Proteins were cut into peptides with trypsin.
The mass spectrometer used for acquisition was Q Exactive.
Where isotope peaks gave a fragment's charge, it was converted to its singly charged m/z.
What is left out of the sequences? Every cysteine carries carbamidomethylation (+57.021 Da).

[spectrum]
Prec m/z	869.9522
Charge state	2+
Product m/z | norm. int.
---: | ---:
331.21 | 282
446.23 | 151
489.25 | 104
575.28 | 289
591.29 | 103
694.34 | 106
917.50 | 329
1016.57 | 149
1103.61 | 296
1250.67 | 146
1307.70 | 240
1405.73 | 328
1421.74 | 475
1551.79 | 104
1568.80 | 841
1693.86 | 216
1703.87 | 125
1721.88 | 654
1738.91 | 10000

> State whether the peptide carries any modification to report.
The answer is no.

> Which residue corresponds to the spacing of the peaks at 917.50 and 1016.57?
gap=99.07; residue=valine (V); residue mass=99.07

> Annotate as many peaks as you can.
331.21 y3, 446.23 y4, 575.28 y5, 917.50 y8, 1016.57 y9, 1103.61 y10, 1250.67 y11, 1307.70 y12, 1421.74 y13, 1568.80 y14, 489.25 b5, 1551.79 y14-NH3, 1738.91 prec

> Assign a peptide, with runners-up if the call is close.
GIFNGFSVTLKEDGVR (prob. 99%)

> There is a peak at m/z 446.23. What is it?
The annotation at m/z 446.23 is y4, which stands for the last 4 residues (DGVR), charge 1+.

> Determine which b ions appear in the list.
b5.